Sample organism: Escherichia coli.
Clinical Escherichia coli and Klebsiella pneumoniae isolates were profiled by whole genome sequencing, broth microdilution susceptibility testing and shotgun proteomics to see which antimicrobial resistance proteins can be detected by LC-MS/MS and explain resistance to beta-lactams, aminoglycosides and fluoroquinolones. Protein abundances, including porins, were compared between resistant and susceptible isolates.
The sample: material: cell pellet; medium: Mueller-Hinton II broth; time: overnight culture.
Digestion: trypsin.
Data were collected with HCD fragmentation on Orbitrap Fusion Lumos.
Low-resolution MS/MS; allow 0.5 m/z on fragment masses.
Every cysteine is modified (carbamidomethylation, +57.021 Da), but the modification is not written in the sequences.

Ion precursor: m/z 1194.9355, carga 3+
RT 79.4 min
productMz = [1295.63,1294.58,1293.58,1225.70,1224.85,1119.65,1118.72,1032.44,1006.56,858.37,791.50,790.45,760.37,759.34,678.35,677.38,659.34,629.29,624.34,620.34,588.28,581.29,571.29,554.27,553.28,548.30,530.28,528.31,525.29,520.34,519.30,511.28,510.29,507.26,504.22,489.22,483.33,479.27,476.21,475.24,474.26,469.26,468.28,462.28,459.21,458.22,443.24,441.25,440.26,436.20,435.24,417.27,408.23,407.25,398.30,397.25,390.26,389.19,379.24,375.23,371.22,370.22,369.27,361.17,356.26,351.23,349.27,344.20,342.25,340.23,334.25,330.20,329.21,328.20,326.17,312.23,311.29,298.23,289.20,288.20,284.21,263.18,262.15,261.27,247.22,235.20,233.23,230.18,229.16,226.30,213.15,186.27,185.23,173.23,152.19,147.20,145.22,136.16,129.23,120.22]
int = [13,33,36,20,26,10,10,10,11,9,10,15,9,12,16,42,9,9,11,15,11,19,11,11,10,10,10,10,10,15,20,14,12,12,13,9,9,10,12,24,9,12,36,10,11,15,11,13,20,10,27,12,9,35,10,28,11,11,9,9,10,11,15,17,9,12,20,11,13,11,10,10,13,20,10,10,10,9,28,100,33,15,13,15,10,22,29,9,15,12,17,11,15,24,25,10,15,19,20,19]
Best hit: TADFINNVM[+15.9949]IPDALAIGQFNKPW[+3.9949]SEIGTGLSDK
ID confidence: 85%
Lower-ranked matches: other, 15%
Calculated monoisotopic mass: 3581.7712 Da
Intensity explained: 35%
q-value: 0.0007
Protein's organism: Escherichia coli
Measured neutral mass: 3581.785 Da
Order not shown by the fragments: T1-A2, N6-I10, P11-D12, A13-K21, P22-W23, S24-E25
Marked peaks: 147.20 y1; 262.15 y2; 349.27 y3; 462.28 y4; 519.30 y5; 620.34 y6; 677.38 y7; 790.45 y8; 1006.56 y10; 1293.58 y12; 1118.72 y21^2; 1224.85 y23^2; 173.23 b2; 288.20 b3; 435.24 b4; 548.30 b5; 659.34 y7-18; 417.27 b4-18; 530.28 b5-18; 759.34 b7-17; 407.25 a4; 120.22 immonium F; 436.20 b4 13C; 678.35 y7 13C; 791.50 y8 13C; 1294.58 y12 13C